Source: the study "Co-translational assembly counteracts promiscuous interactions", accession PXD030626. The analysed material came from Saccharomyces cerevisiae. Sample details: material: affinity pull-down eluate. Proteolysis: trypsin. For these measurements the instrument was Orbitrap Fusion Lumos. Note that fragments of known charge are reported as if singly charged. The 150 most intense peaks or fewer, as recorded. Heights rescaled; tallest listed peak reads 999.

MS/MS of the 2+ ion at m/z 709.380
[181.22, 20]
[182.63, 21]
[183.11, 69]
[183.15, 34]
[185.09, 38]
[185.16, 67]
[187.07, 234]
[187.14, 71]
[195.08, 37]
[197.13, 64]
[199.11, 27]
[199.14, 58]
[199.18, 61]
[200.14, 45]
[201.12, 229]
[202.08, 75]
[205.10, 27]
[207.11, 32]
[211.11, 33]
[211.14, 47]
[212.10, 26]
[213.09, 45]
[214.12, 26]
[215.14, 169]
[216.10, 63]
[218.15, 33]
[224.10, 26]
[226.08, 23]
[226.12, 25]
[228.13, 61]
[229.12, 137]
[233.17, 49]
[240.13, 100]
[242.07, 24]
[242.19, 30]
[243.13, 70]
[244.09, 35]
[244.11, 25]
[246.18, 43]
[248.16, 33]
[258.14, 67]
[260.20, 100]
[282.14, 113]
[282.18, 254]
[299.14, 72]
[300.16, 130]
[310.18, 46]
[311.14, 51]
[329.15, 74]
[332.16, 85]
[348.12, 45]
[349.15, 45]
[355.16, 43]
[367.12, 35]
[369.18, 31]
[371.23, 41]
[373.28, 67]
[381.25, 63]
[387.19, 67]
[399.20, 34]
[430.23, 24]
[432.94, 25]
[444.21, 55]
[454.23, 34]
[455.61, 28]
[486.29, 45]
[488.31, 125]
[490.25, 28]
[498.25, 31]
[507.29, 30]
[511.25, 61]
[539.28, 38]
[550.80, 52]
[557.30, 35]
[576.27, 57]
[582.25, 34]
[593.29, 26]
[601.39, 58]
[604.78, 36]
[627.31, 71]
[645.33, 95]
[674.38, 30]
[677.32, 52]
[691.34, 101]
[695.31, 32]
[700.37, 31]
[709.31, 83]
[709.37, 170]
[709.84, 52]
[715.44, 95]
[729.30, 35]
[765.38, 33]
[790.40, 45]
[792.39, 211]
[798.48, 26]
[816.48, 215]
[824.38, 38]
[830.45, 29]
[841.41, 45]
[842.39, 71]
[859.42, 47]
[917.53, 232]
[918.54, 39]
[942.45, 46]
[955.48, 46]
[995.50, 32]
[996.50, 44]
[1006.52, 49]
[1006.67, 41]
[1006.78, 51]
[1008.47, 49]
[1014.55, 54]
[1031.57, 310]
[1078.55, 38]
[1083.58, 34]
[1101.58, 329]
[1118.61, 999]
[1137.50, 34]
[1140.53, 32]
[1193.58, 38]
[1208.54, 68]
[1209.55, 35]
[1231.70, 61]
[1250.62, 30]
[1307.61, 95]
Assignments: 260.20 y2 | 373.28 y3 | 488.31 y4 | 601.39 y5 | 715.44 y6 | 816.48 y7 | 917.53 y8 | 1031.57 y9 | 1118.61 y10 | 1231.70 y11 | 187.07 b2 | 300.16 b3 | 387.19 b4 | 242.19 y2-H2O | 798.48 y7-H2O | 1014.55 y9-NH3 | 507.29 y9-H2O++ | 1101.58 y10-NH3 | 550.80 y10-H2O++ | 282.14 b3-H2O | 369.18 b4-H2O | 700.37 prec-H2O++ | 183.11 int. IS-H2O | 200.14 int. NI-CO | 201.12 int. IS | 202.08 int. SN | 216.10 int. NT | 228.13 int. NI | 229.12 int. ID | 430.23 int. TTNI | 444.21 int. TNID
Call: DAISNTTNIDILK
Chance of being right: 0.99
Mods: none
Theoretical neutral mass: 1416.7460 Da
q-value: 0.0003
Species: Saccharomyces cerevisiae
Specificity: one end was not made by the enzyme
Order not fixed by the main ion series: D1-A2, L12-K13